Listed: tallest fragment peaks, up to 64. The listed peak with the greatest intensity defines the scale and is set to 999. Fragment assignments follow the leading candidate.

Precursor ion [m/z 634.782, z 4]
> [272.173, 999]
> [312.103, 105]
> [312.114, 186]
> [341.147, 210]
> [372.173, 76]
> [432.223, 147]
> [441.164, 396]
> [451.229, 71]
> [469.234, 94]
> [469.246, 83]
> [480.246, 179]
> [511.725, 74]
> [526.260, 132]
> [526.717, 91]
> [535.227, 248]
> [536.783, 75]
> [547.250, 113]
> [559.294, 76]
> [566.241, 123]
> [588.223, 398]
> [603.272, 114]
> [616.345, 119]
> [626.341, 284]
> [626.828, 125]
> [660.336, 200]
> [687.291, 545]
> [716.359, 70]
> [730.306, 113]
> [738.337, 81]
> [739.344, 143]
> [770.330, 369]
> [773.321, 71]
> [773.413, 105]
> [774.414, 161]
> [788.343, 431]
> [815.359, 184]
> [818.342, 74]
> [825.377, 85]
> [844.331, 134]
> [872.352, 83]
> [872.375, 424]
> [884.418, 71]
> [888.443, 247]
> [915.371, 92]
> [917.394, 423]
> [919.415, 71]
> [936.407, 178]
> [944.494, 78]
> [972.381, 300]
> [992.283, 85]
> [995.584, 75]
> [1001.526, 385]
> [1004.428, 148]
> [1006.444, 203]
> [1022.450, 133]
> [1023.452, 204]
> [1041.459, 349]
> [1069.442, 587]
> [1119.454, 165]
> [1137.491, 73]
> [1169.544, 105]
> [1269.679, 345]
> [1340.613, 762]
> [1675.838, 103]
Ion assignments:
| m/z | ion |
|---|---|
| 272.173 | y2 |
| 312.114 | b2 |
| 341.147 | PGAD internal |
| 441.164 | b3 |
| 469.246 | PGADK internal |
| 511.725 | b8++ |
| 588.223 | b4 |
| 603.272 | y5 |
| 687.291 | b5 |
| 770.330 | b6-H2O |
| 788.343 | b6 |
| 815.359 | y7 |
| 872.375 | y8 |
| 917.394 | b7-H2O |
| 1004.428 | b8-H2O |
| 1022.450 | b8 |
| 1340.613 | y13 |
Top hit: C[Propionamide]HEFVTFSC[Propionamide]PGADKGPDTDDPR
Est. probability: 99%
Could also be: none
Formula: C107H158N30O38S2
Calculated monoisotopic mass: 2535.0795 Da
Cleavages seen: 11 of 21
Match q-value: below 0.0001
Observed mass: 2535.099 Da
Order taken from the database: C1-H2, F7-S8, P10-K14, P16-D17, T18-D20, P21-R22

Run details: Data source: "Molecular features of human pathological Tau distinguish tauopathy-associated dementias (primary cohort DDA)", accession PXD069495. Sample from Homo sapiens. Proteolysis: trypsin. The instrument was timsTOF Pro.